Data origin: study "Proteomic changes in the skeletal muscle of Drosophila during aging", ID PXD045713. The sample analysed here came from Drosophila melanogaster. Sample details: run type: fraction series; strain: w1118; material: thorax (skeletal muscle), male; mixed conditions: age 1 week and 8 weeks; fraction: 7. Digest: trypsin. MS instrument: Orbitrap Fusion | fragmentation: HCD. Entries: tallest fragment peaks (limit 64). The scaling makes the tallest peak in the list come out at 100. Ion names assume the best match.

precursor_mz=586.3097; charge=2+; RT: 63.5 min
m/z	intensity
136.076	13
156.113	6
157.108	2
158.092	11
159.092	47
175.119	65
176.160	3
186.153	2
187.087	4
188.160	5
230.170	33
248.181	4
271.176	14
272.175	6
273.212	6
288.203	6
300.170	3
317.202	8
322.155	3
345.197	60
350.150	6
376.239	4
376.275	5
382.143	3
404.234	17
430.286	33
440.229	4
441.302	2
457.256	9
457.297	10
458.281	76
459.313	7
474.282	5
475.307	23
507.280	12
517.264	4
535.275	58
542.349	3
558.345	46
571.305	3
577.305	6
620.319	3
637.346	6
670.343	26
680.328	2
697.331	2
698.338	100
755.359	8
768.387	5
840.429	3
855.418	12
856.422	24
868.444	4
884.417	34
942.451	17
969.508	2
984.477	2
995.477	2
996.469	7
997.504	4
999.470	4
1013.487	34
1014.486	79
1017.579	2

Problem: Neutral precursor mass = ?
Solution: Taking the proton mass 1.00728 off the m/z and then multiplying by 2 gives 1170.605 Da.

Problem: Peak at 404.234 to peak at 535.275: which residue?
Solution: Peak-to-peak difference 131.041; matches methionine (M), residue mass 131.040.

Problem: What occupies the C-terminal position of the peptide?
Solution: Arginine, written R.

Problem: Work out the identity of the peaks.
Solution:
m/z 175.119: y1+
m/z 288.203: y2+
m/z 474.282: y3+
m/z 637.346: y4+
m/z 768.387: y5+
m/z 855.418: y6+
m/z 317.202: b1+
m/z 404.234: b2+
m/z 535.275: b3+
m/z 698.338: b4+
m/z 884.417: b5+
m/z 997.504: b6+
m/z 157.108: y1-H2O+
m/z 158.092: y1-NH3+
m/z 271.176: y2-NH3+
m/z 457.256: y3-NH3+
m/z 620.319: y4-NH3+
m/z 517.264: b3-H2O+
m/z 680.328: b4-H2O+
m/z 376.239: a2+
m/z 507.280: a3+
m/z 670.343: a4+
m/z 856.422: a5+
m/z 969.508: a6+
m/z 577.305: parent-H2O++
m/z 272.175: WL-CO internal
m/z 300.170: WL internal
m/z 322.155: YW-CO internal
m/z 350.150: YW internal
m/z 382.143: SMY internal
m/z 136.076: immonium Y
m/z 159.092: immonium W
m/z 230.170: whole tag

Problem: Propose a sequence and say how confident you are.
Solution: (tmt)-SSMYWLR
How sure: almost certain

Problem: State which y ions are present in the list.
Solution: y1, y2, y3, y4, y5 and y6.